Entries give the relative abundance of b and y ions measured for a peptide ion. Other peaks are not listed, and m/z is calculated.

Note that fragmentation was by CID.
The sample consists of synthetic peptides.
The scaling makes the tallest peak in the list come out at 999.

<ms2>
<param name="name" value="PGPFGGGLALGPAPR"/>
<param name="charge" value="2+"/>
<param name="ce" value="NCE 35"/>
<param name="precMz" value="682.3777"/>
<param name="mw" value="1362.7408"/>
<mz>252.134 272.172 341.206 343.209 397.748 399.203 426.259 440.262 456.224 483.280 497.283 513.246 556.814 570.267 605.341 610.367 633.851 754.388 794.488 851.510 867.472 908.531 924.494 965.553 1092.584 1112.621 1189.636 1209.674 1266.695</mz>
<intensity>32 66 4 11 5 86 2 164 98 4 644 65 21 23 999 314 255 168 108 204 302 318 67 718 84 130 8 60 55</intensity>
<ion>"b(3)" "y(2)" "y(7)^2" "y(3)" "y(8)^2" "b(4)" "y(9)^2" "y(4)" "b(5)" "y(11)^2" "y(5)" "b(6)" "y(12)^2" "b(7)" "y(13)^2" "y(6)" "y(14)^2" "b(9)" "y(8)" "y(9)" "b(10)" "y(10)" "b(11)" "y(11)" "b(13)" "y(12)" "b(14)" "y(13)" "y(14)"</ion>
</ms2>

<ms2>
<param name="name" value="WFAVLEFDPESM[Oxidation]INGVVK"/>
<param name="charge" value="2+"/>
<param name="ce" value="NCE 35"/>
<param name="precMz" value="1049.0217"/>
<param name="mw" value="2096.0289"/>
<mz>334.155 345.250 402.271 405.192 496.758 504.261 516.314 545.284 617.345 629.398 676.332 740.853 746.387 776.433 797.395 846.929 863.466 893.456 955.982 992.508 1008.483 1089.561 1105.535 1204.588 1234.578 1321.610 1351.656 1468.645 1480.699 1581.729 1593.783 1692.851 1695.772 1752.794 1763.888 1851.862 1950.931</mz>
<intensity>46 7 45 127 3 81 100 19 112 59 24 6 179 46 19 29 111 197 18 49 468 999 10 568 51 20 508 34 353 45 259 41 25 8 24 43 23</intensity>
<ion>"b(2)" "y(3)" "y(4)" "b(3)" "y(9)^2" "b(4)" "y(5)" "y(10)^2" "b(5)" "y(6)" "y(12)^2" "y(13)^2" "b(6)" "y(7)" "y(14)^2" "y(15)^2" "y(8)" "b(7)" "y(17)^2" "y(9)" "b(8)" "y(10)" "b(9)" "y(11)" "b(10)" "b(11)" "y(12)" "b(12)" "y(13)" "b(13)" "y(14)" "y(15)" "b(14)" "b(15)" "y(16)" "b(16)" "b(17)"</ion>
</ms2>

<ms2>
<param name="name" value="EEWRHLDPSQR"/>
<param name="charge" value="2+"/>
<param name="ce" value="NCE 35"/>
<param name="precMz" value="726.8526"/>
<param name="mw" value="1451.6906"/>
<mz>259.092 303.178 358.190 390.210 426.212 426.720 445.172 487.262 504.770 532.251 575.767 597.810 601.273 602.289 639.797 662.331 715.373 738.332 851.416 852.432 966.443 1063.496 1150.528 1278.586 1323.655</mz>
<intensity>1 3 1 3 2 2 1 999 1 1 1 139 17 11 1 27 4 2 11 23 902 1 1 6 1</intensity>
<ion>"b(2)" "y(2)" "y(6)^2" "y(3)" "b(6)^2" "y(7)^2" "b(3)" "y(4)" "y(8)^2" "b(8)^2" "b(9)^2" "y(9)^2" "b(4)" "y(5)" "b(10)^2" "y(10)^2" "y(6)" "b(5)" "b(6)" "y(7)" "b(7)" "b(8)" "b(9)" "b(10)" "y(10)"</ion>
</ms2>

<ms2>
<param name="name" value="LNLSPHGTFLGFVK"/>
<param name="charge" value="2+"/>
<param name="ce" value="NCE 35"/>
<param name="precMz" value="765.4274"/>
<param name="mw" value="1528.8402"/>
<mz>228.134 246.181 341.218 360.195 393.250 406.239 428.250 450.271 484.253 503.279 525.303 540.795 551.806 563.355 569.306 595.322 642.840 651.864 662.362 692.375 708.885 710.424 719.383 811.471 820.431 868.493 967.500 1005.552 1080.584 1102.604 1137.605 1189.636 1284.674 1302.720 1383.742 1416.763</mz>
<intensity>42 13 64 2 62 6 79 53 16 214 16 12 120 55 16 120 128 195 110 47 117 87 61 57 31 271 45 136 95 999 37 203 105 72 100 5</intensity>
<ion>"b(2)" "y(2)" "b(3)" "b(7)^2" "y(3)" "y(7)^2" "b(4)" "y(4)" "b(9)^2" "y(9)^2" "b(5)" "b(10)^2" "y(10)^2" "y(5)" "b(11)^2" "y(11)^2" "b(12)^2" "y(12)^2" "b(6)" "b(13)^2" "y(13)^2" "y(6)" "b(7)" "y(7)" "b(8)" "y(8)" "b(9)" "y(9)" "b(10)" "y(10)" "b(11)" "y(11)" "b(12)" "y(12)" "b(13)" "y(13)"</ion>
</ms2>

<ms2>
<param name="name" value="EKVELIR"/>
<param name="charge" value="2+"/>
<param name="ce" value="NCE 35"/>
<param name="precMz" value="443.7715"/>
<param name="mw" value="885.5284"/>
<mz>175.119 243.632 258.145 288.203 315.203 357.213 379.250 401.287 486.256 530.330 599.340 629.398 712.424 757.493</mz>
<intensity>134 1 49 145 9 151 339 262 32 438 9 999 40 5</intensity>
<ion>"y(1)" "b(4)^2" "b(2)" "y(2)" "y(5)^2" "b(3)" "y(6)^2" "y(3)" "b(4)" "y(4)" "b(5)" "y(5)" "b(6)" "y(6)"</ion>
</ms2>

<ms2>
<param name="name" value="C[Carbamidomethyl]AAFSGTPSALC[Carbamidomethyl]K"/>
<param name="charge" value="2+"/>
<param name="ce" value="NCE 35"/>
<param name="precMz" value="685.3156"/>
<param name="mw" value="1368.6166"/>
<mz>232.075 303.112 307.143 338.178 388.702 417.213 420.228 450.181 491.265 534.263 537.213 569.782 578.297 594.234 605.300 675.349 695.282 776.397 792.334 833.419 879.367 920.451 950.404 1063.488 1067.519 1138.556 1223.518</mz>
<intensity>26 279 56 9 16 16 82 69 44 50 116 28 165 67 24 999 67 80 21 305 26 362 44 73 283 200 120</intensity>
<ion>"b(2)" "b(3)" "y(2)" "y(6)^2" "y(7)^2" "y(8)^2" "y(3)" "b(4)" "y(4)" "y(10)^2" "b(5)" "y(11)^2" "y(5)" "b(6)" "y(12)^2" "y(6)" "b(7)" "y(7)" "b(8)" "y(8)" "b(9)" "y(9)" "b(10)" "b(11)" "y(10)" "y(11)" "b(12)"</ion>
</ms2>